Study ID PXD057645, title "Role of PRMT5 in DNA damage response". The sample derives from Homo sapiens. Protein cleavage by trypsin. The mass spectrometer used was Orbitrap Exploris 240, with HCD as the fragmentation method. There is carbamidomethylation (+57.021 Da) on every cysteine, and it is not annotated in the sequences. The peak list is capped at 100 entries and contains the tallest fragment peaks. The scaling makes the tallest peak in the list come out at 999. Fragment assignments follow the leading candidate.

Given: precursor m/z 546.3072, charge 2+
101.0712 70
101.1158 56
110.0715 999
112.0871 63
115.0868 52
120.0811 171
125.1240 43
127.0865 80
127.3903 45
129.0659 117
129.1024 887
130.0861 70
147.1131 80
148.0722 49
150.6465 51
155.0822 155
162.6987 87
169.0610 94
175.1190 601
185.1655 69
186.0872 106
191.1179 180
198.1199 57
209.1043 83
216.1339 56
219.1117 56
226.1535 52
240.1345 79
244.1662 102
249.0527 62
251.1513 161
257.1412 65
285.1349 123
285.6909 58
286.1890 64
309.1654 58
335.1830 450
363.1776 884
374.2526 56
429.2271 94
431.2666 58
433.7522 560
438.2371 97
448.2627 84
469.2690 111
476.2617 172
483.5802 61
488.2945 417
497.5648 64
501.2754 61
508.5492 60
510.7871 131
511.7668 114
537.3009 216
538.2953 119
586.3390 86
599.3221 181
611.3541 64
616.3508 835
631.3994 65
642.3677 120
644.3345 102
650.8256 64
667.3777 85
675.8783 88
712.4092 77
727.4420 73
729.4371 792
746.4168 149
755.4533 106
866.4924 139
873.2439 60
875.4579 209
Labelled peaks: {"immonium H": 110.0715, "b4+": 363.1776, "y6+": 616.3508, "y7+": 729.4371, "y1+": 175.1190, "y8++": 433.7522, "a4+": 335.1830, "y5+": 488.2945, "parent-H2O++": 537.3009, "y6-NH3+": 599.3221, "b5+": 476.2617, "int. HL": 251.1513, "b2+": 155.0822, "y8+": 866.4924, "int. GA": 129.0659, "y9++": 469.2690, "int. QG": 186.0872, "int. AH": 209.1043, "a2+": 127.0865, "y7-NH3+": 712.4092, "immonium Q": 101.0712, "y2-NH3+": 286.1890, "immonium R-NH3": 112.0871, "y4+": 431.2666, "y3+": 374.2526}
Best candidate: [Delta:H(2)C(2)]-AGAHLQGGAKR
Certainty: moderate